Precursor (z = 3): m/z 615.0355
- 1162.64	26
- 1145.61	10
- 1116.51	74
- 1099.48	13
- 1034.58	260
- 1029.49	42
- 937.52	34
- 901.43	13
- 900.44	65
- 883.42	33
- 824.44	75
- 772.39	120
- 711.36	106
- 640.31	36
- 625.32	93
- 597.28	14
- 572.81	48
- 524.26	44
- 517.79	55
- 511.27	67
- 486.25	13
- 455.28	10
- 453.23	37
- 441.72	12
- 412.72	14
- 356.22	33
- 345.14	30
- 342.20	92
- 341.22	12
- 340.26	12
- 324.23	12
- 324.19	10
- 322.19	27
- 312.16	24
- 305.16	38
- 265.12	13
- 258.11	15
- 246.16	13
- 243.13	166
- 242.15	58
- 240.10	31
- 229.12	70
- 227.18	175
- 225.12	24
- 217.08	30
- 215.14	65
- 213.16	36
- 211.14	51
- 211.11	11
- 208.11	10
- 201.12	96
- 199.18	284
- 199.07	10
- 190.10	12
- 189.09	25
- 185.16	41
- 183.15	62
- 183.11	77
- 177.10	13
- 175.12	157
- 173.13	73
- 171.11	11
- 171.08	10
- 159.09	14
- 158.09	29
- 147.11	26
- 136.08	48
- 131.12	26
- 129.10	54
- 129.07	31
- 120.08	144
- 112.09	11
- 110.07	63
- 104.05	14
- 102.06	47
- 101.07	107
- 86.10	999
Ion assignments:
175.12,y1 +R
246.16,y2 +A
511.27,y4 +HQ
640.31,y5 +E
711.36,y6 +A
824.44,y7 +I
412.72,y7++
937.52,y8 +L
1034.58,y9 +P
517.79,y9++
1162.64,y10 +Q
227.18,b2 +IL
340.26,b3 +I
158.09,y1-NH3
1145.61,y10-NH3
572.81,y10-H2O++
199.18,a2
183.15,int. PL-CO
185.16,int. VL-CO
201.12,int. EV-CO
211.11,int. EV-H2O
211.14,int. PL
213.16,int. VL
215.14,int. IE-CO
225.12,int. IE-H2O
229.12,int. EV
242.15,int. LQ
243.13,int. IE
324.19,int. IEV-H2O
324.23,int. PLI
341.22,int. VLQ
342.20,int. IEV
356.22,int. LIE
455.28,int. LIEV
86.10,imm. L/I
101.07,imm. Q
102.06,imm. E
110.07,imm. H
112.09,imm. R-NH3
Sequences that fit: {"ILIEVLQPLIAEHQAR": 0.99}
PTMs: none | Formula: C84H143N23O23 | Precursor mass error: +6.5 ppm | Intensity explained: 72% | Bond coverage: 11 of 15 | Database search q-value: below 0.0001 | Source protein: Tryptophan--tRNA ligase, cytoplasmic (WARS1, A0ABI7XNA1) | Location: 438-453 | Observed mass: 1842.085 Da | Order taken from the database: E4-L6, H13-Q14

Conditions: Species: Felis catus. Sample conditions: material: brain tissue; health: healthy. Protease used: trypsin. The measurements used Q Exactive HF as the mass spectrometer and HCD for fragmentation.